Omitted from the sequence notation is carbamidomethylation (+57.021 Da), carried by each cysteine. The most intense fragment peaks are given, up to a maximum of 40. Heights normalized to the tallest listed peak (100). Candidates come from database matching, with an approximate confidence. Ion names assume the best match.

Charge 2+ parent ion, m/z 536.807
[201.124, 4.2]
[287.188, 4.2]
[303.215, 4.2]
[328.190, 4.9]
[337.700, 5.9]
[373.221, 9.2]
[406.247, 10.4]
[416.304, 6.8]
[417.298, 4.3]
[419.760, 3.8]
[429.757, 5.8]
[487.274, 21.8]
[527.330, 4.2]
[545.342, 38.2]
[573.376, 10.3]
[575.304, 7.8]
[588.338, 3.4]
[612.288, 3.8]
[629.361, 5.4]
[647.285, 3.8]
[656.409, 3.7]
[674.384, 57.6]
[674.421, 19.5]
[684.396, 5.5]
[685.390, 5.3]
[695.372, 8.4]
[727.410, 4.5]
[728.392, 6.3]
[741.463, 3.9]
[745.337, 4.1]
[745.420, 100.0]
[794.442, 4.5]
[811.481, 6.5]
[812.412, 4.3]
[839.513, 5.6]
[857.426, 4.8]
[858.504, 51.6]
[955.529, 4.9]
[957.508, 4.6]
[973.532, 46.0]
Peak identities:
303.215,y_2 +KR
416.304,y_3 +L
545.342,y_4 +E
674.384,y_5 +E
337.700,y_5++
745.420,y_6 +A
373.221,y_6++
858.504,y_7 +L
429.757,y_7++
973.532,y_8 +D
487.274,y_8++
328.190,b_3 +VDL
527.330,y_4-H2O
727.410,y_6-H2O
728.392,y_6-NH3
955.529,y_8-H2O
Top hit: VDLAEELKR, firm, 99%
Calculated monoisotopic mass: 1071.5924 Da
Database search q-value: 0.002

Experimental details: Material from Adineta vaga was analysed. Sample details: material: whole animal soluble protein extract. Proteolysis: trypsin. MS instrument: timsTOF Pro.